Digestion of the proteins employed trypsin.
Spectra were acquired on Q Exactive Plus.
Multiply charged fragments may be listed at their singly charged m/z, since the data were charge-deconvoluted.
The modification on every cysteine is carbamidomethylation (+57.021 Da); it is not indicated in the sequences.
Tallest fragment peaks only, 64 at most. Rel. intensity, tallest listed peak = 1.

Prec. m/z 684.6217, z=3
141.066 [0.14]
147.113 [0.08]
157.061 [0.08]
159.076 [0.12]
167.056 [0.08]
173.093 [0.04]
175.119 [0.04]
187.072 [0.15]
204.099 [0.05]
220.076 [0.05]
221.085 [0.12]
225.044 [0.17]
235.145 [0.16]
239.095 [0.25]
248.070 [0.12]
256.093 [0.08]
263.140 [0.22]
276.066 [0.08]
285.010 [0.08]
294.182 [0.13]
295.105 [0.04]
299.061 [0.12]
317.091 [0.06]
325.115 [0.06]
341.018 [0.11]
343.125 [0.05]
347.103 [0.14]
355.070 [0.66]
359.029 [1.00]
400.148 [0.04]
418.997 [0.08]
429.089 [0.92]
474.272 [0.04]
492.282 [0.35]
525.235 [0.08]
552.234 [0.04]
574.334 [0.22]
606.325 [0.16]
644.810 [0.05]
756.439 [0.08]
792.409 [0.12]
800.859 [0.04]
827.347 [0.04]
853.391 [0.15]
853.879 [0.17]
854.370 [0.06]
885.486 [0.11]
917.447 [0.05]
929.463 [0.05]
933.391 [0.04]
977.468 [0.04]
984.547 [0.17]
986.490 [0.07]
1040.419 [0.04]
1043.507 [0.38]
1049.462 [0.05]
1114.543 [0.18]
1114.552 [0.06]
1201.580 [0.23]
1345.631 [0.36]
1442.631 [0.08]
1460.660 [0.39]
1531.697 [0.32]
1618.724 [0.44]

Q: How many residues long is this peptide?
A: 20 amino acid residues.

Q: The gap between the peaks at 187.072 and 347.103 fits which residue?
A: Difference 160.031, in line with cysteine (C) with carbamidomethylation (residue mass 160.031).

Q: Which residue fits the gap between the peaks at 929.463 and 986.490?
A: Here the gap is 57.027, a match for glycine (G) with its residue mass of 57.021.

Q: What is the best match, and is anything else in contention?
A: {"ADCSSADGSSAGGHWNPTFK": "99%"}

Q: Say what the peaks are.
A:
147.113  y1
159.076  a2
187.072  b2
294.182  y2
347.103  b3
474.272  y4-H2O
492.282  y4
606.325  y5
644.810  y12²⁺
792.409  y6
800.859  y16-H2O²⁺
853.391  y17²⁺
929.463  y7
933.391  y18²⁺
986.490  y8
1043.507  y9
1114.543  y10
1201.580  y11
1345.631  y13
1442.631  y14-H2O
1460.660  y14
1531.697  y15
1618.724  y16

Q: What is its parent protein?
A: Superoxide dismutase [Cu-Zn] (SAMN05444388_102317, A0A1M6XA51), residues 77 to 96.

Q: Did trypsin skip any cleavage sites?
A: The peptide contains none.

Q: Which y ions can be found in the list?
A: y1, y2, y4, y5, y6, y7, y8, y9, y10, y11, y12, y13, y14, y15, y16, y17 and y18.